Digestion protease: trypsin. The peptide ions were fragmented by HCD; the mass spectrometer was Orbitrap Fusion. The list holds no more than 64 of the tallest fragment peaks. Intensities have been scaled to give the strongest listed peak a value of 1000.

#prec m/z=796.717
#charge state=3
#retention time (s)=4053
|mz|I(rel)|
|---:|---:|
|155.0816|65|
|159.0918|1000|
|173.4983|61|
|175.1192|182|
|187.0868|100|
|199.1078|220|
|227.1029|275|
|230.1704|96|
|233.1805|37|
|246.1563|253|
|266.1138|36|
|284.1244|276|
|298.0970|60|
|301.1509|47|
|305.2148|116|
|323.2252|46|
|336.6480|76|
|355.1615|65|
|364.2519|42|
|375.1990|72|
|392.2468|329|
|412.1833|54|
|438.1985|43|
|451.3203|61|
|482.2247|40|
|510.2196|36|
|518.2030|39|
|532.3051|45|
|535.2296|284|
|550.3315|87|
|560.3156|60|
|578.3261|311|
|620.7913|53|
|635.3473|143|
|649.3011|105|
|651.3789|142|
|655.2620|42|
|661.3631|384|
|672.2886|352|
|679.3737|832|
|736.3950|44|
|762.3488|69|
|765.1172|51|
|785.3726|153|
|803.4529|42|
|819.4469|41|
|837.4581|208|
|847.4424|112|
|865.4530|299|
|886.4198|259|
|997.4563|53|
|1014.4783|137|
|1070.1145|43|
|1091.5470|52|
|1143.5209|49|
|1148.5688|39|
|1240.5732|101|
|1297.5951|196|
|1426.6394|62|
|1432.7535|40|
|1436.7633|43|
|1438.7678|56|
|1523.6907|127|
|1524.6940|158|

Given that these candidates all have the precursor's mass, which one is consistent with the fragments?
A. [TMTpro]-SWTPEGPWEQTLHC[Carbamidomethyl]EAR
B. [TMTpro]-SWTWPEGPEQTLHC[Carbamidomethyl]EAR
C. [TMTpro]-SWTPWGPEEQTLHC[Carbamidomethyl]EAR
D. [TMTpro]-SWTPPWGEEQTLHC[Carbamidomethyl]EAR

B, namely [TMTpro]-SWTWPEGPEQTLHC[Carbamidomethyl]EAR. Number of matched b and y ions: 14 for A, 23 for B, 14 for C and 13 for D.

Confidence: 99%
Peak labels: 175.12 y1, 246.16 y2, 375.20 y3, 535.23 y4, 672.29 y5, 336.65 y5++, 785.37 y6, 886.42 y7, 1014.48 y8, 1143.52 y9, 1240.57 y10, 620.79 y10++, 1297.60 y11, 649.30 y11++, 1426.64 y12, 1523.69 y13, 762.35 y13++, 392.25 b1, 578.33 b2, 679.37 b3, 865.45 b4, 1091.55 b6, 1148.57 b7, 518.20 y4-NH3, 655.26 y5-NH3, 997.46 y8-NH3, 560.32 b2-H2O, 661.36 b3-H2O, 847.44 b4-H2O, 364.25 a1, 550.33 a2, 651.38 a3, 837.46 a4, 155.08 int GP, 199.11 int PE-CO, 227.10 int PE, 266.11 int PEG-H2O, 284.12 int PEG, 298.10 int HC[Carbamidomethyl], 355.16 int PEQ, 412.18 int GPEQ, 510.22 int PEGPE, 159.09 imm(W), 305.21 whole tag, 1524.69 y13 iso1